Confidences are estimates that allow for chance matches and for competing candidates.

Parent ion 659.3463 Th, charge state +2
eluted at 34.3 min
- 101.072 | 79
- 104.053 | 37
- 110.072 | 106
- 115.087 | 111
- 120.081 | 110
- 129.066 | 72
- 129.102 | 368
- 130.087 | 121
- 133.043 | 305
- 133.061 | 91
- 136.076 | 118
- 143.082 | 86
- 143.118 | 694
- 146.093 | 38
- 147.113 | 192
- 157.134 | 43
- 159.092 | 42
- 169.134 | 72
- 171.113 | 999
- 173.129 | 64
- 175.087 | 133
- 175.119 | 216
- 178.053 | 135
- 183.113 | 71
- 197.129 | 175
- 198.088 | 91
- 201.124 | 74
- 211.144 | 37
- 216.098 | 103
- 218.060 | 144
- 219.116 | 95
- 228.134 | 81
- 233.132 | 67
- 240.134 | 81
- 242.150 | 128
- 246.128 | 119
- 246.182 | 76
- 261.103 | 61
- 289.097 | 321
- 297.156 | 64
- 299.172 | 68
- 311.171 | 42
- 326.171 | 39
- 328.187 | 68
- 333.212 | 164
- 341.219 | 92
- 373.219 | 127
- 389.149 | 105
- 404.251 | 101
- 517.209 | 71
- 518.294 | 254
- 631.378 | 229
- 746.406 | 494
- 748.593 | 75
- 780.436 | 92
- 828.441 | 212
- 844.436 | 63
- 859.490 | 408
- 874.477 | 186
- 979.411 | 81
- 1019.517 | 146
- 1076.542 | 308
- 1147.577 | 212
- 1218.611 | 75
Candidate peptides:
1) VAAGC[Carbamidomethyl]LDINASVK	very strong
Modified residues: carbamidomethylation on C5
Formula: C55H96N16O19S
Theoretical neutral mass: 1316.6758 Da
Matched intensity: 65%
Bonds covered: 12 of 12
Precursor neutral mass: 1316.678 Da
Order not fixed by the main ion series: none
Fragment ions: 147.113 = y1 | 246.182 = y2 | 333.212 = y3 | 404.251 = y4 | 518.294 = y5 | 631.378 = y6 | 746.406 = y7 | 859.490 = y8 | 1019.517 = y9 | 1076.542 = y10 | 1147.577 = y11 | 1218.611 = y12 | 171.113 = b2 | 242.150 = b3 | 299.172 = b4 | 129.102 = y1-H2O | 130.087 = y1-NH3 | 143.118 = a2 | 101.072 = int(AG-CO) | 115.087 = int(AA-CO) | 129.066 = int(AG) | 143.082 = int(AA) | 218.060 = int(GC[Carbamidomethyl]) | 228.134 = int(IN) | 289.097 = int(AGC[Carbamidomethyl]) | 389.149 = int(C[Carbamidomethyl]LD) | 133.043 = C(cam) immonium

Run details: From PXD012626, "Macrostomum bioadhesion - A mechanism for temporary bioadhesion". Organism of origin: Macrostomum lignano. Conditions of this sample: strain: DV1; material: tail tissue; extract: deglycosylated. Digestion: trypsin. MS2 spectra: HCD, acquired on Q Exactive.